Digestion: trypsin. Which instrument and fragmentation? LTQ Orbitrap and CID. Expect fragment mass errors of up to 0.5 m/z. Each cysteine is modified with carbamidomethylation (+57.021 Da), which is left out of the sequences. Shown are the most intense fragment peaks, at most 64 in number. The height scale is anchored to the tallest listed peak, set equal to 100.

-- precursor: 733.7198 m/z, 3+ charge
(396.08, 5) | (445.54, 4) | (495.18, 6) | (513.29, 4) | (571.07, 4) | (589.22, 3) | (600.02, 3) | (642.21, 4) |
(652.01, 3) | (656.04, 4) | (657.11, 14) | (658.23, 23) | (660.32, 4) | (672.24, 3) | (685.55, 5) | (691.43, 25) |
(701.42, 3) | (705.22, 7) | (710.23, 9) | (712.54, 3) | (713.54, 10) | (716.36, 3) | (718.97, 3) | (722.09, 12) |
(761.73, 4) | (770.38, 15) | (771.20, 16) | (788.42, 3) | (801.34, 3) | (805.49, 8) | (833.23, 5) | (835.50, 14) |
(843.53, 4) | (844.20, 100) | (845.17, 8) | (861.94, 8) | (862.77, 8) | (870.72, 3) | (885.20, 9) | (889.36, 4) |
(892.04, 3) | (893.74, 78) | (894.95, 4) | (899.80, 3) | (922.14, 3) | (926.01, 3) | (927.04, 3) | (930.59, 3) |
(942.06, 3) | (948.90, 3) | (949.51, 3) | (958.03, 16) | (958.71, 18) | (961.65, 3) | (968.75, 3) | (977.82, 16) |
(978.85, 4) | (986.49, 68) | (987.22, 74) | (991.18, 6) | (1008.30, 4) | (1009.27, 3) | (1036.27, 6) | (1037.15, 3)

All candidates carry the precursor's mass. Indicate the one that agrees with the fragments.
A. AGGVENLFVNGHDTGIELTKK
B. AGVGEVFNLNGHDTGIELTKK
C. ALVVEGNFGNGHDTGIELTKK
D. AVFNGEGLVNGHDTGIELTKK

Final answer: B, AGVGEVFNLNGHDTGIELTKK.

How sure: confident, 99%
Annotated peaks: 788.42 y7, 657.11 y12^2+, 844.20 y15^2+, 893.74 y16^2+, 958.03 y17^2+, 986.49 y18^2+, 658.23 y18^3+, 691.43 y19^3+, 710.23 y20^3+, 513.29 b6, 660.32 b7, 713.54 y13^2+ or y6-H2O, 770.38 y14^2+ or y7-H2O